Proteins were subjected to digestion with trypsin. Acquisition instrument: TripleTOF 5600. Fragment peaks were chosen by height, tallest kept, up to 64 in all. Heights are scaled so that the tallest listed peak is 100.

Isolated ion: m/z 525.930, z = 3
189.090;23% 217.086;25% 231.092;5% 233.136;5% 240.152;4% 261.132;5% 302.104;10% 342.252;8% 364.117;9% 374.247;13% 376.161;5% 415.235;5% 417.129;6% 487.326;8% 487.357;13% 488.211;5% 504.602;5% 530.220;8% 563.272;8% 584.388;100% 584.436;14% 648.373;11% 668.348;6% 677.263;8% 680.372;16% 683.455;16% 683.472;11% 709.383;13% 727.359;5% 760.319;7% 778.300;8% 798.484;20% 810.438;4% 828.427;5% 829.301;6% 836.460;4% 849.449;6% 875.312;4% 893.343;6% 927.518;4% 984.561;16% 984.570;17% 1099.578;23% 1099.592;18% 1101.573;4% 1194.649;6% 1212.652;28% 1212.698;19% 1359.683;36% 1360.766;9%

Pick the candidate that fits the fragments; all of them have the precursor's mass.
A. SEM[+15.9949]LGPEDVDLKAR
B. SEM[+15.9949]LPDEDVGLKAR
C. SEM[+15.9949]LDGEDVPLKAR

Choice C, SEM[+15.9949]LDGEDVPLKAR. For the b and y ions, the match counts are 10 for A, 8 for B and 15 for C.

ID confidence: very high, 99%
Fragment assignments: 189.09 -> a2 | 217.09 -> b2 | 233.14 -> internal M[+15.9949]L-28 | 261.13 -> internal M[+15.9949]L | 302.10 -> internal DGE | 364.12 -> b3 | 374.25 -> y3 | 417.13 -> internal DGED | 487.33 -> y4 | 504.60 -> p-64^3 | 584.39 -> y5 | 680.37 -> y12^2 | 683.46 -> y6 | 778.30 -> b7 | 798.48 -> y7 | 875.31 -> b8-18 | 893.34 -> b8 | 927.52 -> y8 | 984.56 -> y9 | 1099.58 -> y10 | 1194.65 -> y11-18 | 1212.65 -> y11 | 1359.68 -> y12